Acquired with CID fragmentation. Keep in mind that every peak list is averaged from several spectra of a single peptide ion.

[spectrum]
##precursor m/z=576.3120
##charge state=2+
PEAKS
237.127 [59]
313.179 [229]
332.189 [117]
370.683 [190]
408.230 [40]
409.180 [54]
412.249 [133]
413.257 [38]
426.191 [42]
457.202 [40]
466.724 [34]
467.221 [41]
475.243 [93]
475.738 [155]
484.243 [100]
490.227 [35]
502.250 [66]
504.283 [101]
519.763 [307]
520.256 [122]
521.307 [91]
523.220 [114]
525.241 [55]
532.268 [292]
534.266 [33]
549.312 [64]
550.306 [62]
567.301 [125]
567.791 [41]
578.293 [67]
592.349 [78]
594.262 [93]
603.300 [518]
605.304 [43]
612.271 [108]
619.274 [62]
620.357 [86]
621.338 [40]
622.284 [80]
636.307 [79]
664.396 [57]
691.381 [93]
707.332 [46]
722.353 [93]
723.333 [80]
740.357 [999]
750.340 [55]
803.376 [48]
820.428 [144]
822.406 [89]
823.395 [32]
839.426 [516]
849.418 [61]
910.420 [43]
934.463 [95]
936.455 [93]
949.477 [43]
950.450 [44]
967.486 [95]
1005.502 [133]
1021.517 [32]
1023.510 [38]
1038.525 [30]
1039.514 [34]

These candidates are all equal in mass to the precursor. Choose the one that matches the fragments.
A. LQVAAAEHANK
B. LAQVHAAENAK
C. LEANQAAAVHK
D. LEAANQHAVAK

B fits best.

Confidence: near certain
Assignments:
332.189 y(3)
532.268 y(5)
603.300 y(6)
740.357 y(7)
370.683 y(7)^2
839.426 y(8)
967.486 y(9)
484.243 y(9)^2
1038.525 y(10)
519.763 y(10)^2
313.179 b(3)
412.249 b(4)
549.312 b(5)
620.357 b(6)
691.381 b(7)
820.428 b(8)
934.463 b(9)
1005.502 b(10)
722.353 y(7)-H2O
723.333 y(7)-NH3
822.406 y(8)-NH3
949.477 y(9)-H2O
950.450 y(9)-NH3
475.243 y(9)-H2O^2
475.738 y(9)-NH3^2
521.307 a(5)
592.349 a(6)
567.301 precursor-H2O^2
567.791 precursor-NH3^2
237.127 internal-VH
409.180 internal-HAAE
413.257 b(4) 13C
520.256 y(10)^2 13C
1039.514 y(10) 13C